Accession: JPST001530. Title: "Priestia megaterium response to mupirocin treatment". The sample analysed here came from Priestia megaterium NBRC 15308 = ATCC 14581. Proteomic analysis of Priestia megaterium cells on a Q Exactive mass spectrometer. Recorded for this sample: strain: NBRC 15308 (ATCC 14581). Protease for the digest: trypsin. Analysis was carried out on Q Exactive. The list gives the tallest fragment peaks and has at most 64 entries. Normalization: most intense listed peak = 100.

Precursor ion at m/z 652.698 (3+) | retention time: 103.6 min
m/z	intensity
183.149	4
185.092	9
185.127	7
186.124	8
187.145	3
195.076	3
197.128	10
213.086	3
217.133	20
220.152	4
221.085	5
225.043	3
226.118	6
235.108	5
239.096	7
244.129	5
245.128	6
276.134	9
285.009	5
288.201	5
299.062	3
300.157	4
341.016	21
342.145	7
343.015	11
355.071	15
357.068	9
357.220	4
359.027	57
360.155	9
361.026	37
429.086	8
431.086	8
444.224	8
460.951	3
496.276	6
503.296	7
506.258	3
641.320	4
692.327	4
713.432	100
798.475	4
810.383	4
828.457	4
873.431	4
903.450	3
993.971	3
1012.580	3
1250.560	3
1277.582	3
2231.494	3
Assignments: 185.127 [b2+] | 288.201 [y2+] | 300.157 [int(LAD)] | 357.220 [y6++] | 496.276 [b5-H2O+] | 503.296 [y4+] | 713.432 [y6+] | 828.457 [y7+] | 1012.580 [y9+]
Assignment: LAESLSFPVLADPLSQLR (fairly high, 90%)
Mods: none | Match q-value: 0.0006 | Measured neutral mass: 1955.072 Da | Order not shown by the fragments: L1-A2, E3-V9, L10-A11, P13-L14, S15-Q16, L17-R18